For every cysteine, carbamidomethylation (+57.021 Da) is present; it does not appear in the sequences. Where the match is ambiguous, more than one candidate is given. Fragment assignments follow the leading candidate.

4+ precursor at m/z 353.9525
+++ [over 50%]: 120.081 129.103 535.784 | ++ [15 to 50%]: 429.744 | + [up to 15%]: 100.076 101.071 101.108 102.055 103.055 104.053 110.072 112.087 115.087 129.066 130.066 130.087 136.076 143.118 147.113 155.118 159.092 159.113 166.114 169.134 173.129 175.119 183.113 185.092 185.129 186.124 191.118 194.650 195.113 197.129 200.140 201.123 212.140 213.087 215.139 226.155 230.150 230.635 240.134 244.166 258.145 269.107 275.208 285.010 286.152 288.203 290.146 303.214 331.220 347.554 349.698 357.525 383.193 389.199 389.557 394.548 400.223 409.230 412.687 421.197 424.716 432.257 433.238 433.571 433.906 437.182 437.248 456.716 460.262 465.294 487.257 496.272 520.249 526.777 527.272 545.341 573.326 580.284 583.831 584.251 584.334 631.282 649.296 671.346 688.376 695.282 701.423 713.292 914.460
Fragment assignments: 175.119 = y_1; 331.220 = y_2; 166.114 = y_2++; 460.262 = y_3; 230.635 = y_3++; 688.376 = y_5; 429.744 = y_7++; 487.257 = y_8++; 535.784 = y_9++; 357.525 = y_9+++; 400.223 = y_10+++; 433.906 = y_11+++; 215.139 = b_2; 286.152 = y_4-H2O++; 671.346 = y_5-NH3; 526.777 = y_9-H2O++; 527.272 = y_9-NH3++; 197.129 = b_2-H2O; 349.698 = precursor-NH3++++; 383.193 = int(PDGI); 101.108 = immonium K; 102.055 = immonium E; 112.087 = immonium R-NH3
Interpretation: ITKPDGIVEERR (firm, 99%)
Calculated monoisotopic mass: 1411.7783 Da | Error: +1.8 ppm | Share of listed intensity explained: 35% | Species: Homo sapiens

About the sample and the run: Biological source: Homo sapiens. Sample conditions: strain: K562; material: cytoplasmic fraction; extract: total protein; method: nanoLC-MS/MS Q Exactive Plus, data-dependent. Cleavage enzyme: trypsin. Acquired with HCD fragmentation.